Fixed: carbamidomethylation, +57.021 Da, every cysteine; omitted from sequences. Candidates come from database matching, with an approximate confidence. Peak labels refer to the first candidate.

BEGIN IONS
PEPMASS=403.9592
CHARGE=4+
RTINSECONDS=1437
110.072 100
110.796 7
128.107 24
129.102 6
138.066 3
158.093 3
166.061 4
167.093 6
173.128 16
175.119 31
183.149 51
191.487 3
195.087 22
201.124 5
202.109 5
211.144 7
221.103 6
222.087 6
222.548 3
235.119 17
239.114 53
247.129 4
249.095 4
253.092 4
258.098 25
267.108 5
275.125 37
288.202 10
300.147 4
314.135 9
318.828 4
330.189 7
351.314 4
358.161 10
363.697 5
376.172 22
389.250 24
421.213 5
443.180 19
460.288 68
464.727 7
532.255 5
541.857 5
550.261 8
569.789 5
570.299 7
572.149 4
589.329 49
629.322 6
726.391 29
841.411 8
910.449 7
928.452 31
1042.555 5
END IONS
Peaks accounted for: 110.07 -> Imm-H; 158.09 -> y1-NH3; 173.13 -> a2; 175.12 -> y1; 183.15 -> internal PL-CO; 201.12 -> b2; 211.14 -> internal PL; 221.10 -> internal TH-H2O; 235.12 -> internal HP; 239.11 -> internal TH; 247.13 -> internal HH-CO; 253.09 -> internal DH; 267.11 -> internal HE; 275.13 -> internal HH; 288.20 -> y2; 358.16 -> internal THH-H2O; 363.70 -> y6^2; 376.17 -> internal THH; 389.25 -> y3; 421.21 -> y7^2; 460.29 -> y4; 464.73 -> y8^2; 550.26 -> internal PLSDH; 569.79 -> y10^2; 589.33 -> y5; 629.32 -> y11-H2O^2; 726.39 -> y6; 841.41 -> y7; 928.45 -> y8
Proposed sequence: VTHHPLSDHEATLR
Est. probability: 50%
Competing matches: VTHHPISDHEATLR (50%)
The I/L forms fit the peaks equally well.
Precursor neutral mass: 1611.808 Da

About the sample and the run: The material is from Homo sapiens. Fragmentation type: HCD.